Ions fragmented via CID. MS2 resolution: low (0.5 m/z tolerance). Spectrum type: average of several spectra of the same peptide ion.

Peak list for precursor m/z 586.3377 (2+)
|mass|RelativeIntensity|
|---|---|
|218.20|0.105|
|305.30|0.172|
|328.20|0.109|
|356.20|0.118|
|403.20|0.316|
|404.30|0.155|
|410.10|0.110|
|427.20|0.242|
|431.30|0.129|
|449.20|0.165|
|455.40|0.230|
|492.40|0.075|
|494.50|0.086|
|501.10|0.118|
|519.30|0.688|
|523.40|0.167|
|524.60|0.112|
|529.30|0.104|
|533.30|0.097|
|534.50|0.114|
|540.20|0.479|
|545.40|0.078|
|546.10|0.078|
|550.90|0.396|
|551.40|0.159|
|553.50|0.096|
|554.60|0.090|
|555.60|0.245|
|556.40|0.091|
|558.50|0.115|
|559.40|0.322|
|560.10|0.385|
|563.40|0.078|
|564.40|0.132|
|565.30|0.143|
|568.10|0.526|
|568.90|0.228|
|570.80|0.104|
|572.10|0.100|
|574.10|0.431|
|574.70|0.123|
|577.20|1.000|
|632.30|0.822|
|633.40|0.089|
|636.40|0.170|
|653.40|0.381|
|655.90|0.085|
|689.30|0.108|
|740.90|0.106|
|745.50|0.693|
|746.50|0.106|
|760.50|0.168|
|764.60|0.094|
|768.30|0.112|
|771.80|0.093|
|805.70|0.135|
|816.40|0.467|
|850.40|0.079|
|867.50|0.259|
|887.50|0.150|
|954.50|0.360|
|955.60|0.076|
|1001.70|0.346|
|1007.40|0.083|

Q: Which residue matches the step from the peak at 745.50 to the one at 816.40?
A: Observed difference: 70.90. Matching residue: alanine (A). Residue mass: 71.04.

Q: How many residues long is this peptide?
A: 12 amino acid residues.

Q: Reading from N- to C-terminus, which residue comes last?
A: Lysine [K].

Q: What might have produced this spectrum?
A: AVNAAILDVSAK [0.99]

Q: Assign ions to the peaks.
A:
218.20: y2
305.30: y3
328.20: a4
356.20: b4
410.10: b5-NH3
427.20: b5
492.40: y10-H2O++
519.30: y5
540.20: b6
550.90: y11++
577.20: precursor-H2O++
632.30: y6
633.40: y6 iso1
636.40: b7-NH3
653.40: b7
745.50: y7
746.50: y7 iso1
768.30: b8
816.40: y8
850.40: b9-NH3
867.50: b9
887.50: y9
954.50: b10
955.60: b10 iso1
1001.70: y10